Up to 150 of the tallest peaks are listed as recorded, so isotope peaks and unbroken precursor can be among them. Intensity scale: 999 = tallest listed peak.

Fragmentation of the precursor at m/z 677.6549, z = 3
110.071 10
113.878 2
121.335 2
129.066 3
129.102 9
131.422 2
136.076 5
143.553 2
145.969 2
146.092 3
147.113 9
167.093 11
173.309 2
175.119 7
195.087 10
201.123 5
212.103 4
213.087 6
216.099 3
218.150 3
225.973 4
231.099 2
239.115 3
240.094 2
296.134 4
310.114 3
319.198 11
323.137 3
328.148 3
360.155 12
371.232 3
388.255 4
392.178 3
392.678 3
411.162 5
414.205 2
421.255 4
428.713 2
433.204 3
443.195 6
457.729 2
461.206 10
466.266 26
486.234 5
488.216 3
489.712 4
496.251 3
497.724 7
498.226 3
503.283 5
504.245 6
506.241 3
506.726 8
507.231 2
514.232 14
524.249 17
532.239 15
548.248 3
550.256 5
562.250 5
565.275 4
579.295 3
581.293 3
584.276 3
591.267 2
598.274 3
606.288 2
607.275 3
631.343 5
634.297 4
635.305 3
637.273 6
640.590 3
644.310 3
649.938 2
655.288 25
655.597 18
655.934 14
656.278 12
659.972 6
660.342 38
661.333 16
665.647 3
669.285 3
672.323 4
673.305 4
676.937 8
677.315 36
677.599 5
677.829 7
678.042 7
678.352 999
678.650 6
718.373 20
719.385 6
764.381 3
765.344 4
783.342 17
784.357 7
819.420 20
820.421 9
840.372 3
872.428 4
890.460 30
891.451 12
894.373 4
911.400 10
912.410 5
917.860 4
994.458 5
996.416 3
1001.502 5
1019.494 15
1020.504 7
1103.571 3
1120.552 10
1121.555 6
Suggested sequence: GHTDLMQQTEATSQDQLK
ID confidence: firm, 99%
Other contenders: none in contention
Calculated monoisotopic mass: 2029.9375 Da | Precursor mass error: +2.7 ppm | Bond coverage: 15 of 17 | Neutral mass: 2029.943 Da | Order not fixed by the main ion series: G1-H2, Q16-L17
Assigned peaks: y8 890.460 | b6 655.288 | y6 718.373 | y7 819.420 | b7 783.342 | b5 524.249 | y9 1019.494 | a2 167.093 | imm. H 110.071 | b8 911.400 | int TDLM 461.206 | y10 1120.552 | b2 195.087 | y1 147.113 | y7 M+1 820.421 | y1-H2O 129.102 | b9++ 506.726 | y9 M+1 1020.504 | b9-H2O++ 497.724 | b6-H2O 637.273 | y10 M+1 1121.555 | int TE-H2O 213.087 | y4 503.283 | b8 M+1 912.410 | y9-H2O 1001.502 | b4 411.162 | y5 631.343 | b10-H2O++ 562.250 | b9-H2O 994.458 | b3 296.134 | b8-NH3 894.373 | y3 388.255 | b7-H2O 765.344 | int SQ 216.099 | b7++ 392.178 | b9-H2O++ M+1 498.226 | b6++ 328.148 | int HT 239.115 | a5 496.251 | int DLMQ 488.216 | b5-H2O 506.241 | y3-NH3 371.232 | b7++ M+1 392.678 | b9++ M+1 507.231 | int TE 231.099

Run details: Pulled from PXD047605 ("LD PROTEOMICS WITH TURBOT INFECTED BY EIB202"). Derived from Scophthalmus maximus. Conditions of this sample: material: liver lipid droplets; time: 48 hours post-injection; treatment: PBS injection (control). The peptides result from digestion with trypsin. Spectra were acquired by HCD fragmentation; the instrument was Q Exactive HF.